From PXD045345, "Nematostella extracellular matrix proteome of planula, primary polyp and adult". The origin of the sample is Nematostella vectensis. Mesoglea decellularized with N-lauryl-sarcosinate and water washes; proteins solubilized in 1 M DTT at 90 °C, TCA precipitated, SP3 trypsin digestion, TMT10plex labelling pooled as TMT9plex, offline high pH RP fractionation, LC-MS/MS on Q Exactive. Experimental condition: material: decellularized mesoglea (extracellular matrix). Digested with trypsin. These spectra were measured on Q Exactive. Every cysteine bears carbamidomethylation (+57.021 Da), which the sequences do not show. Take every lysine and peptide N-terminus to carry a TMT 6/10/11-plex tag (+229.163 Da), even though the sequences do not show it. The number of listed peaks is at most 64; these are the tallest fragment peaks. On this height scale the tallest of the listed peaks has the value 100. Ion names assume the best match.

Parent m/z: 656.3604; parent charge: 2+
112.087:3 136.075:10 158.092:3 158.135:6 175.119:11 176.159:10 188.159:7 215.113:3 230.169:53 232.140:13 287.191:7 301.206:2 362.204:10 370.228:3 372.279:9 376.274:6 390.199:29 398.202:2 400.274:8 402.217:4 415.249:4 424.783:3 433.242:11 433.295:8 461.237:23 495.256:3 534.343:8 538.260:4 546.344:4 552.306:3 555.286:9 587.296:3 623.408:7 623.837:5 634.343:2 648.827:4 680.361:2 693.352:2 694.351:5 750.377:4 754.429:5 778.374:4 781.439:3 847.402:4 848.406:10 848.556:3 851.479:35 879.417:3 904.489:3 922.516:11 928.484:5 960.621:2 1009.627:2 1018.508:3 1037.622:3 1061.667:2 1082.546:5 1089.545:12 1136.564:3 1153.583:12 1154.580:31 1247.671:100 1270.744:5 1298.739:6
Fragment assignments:
y1 +K	376.274
y2 +G	433.295
y3 +T	534.343
y5 +GY	754.429
y6 +P	851.479
y7 +A	922.516
b1 +C	390.199
b2 +A	461.237
b5 +PGY	778.374
b6 +T	879.417
a1	362.204
a2	433.242
a5	750.377
imm. Y	136.075
cleaved tag	230.169
Match: CAPGYTGK
Certainty: 99%
Not ruled out: none in contention
Formula: C52[13C]8H96N12[15N]2O16S
Precursor error: +0.3 ppm
Explained intensity: 38%
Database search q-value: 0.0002
Protein: EGF-like domain-containing protein (NEMVEDRAFT_v1g147756, A7T6D8)
Position in protein: 103-110
Species: Nematostella vectensis
Neutral mass: 1310.706 Da
Stretches of unproven order: G4-Y5